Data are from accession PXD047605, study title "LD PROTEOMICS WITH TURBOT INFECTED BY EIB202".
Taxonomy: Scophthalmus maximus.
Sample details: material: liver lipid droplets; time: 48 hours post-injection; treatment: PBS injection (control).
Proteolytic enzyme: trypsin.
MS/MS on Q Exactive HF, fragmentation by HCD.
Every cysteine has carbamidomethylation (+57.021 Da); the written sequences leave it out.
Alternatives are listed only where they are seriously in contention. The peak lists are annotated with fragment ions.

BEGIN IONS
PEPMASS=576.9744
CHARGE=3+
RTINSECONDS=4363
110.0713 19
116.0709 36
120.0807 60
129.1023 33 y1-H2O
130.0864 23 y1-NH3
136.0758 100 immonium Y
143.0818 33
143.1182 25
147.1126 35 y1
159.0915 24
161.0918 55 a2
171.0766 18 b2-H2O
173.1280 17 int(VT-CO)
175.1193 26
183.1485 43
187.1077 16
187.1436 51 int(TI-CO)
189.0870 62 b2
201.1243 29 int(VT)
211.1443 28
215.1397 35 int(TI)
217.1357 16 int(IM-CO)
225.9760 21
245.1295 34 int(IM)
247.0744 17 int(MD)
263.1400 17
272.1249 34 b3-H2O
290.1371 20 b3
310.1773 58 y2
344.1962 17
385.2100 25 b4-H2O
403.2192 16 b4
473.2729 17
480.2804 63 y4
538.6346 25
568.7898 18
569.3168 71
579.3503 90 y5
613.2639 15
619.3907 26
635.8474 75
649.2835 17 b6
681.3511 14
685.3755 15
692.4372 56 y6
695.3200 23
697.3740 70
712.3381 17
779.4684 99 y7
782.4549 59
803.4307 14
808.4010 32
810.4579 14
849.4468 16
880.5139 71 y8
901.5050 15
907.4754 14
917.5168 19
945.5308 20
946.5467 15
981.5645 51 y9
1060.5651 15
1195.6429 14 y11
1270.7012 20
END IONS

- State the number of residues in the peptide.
  Length: 16 residues.

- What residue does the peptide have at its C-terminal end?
  K (lysine).

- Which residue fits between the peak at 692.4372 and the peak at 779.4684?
  The peaks are 87.0312 apart, matching serine (S) with residue mass 87.0320.

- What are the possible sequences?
  STTIMDVTTSLVGIYK - high
Probable co-eluting peptide: LPFVPLSYIQGLSHR/3 at m/z 576.33, with y1 175.1193, b2 211.1443, y5 569.3168, y6 697.3740, y7 810.4579, b8 917.5168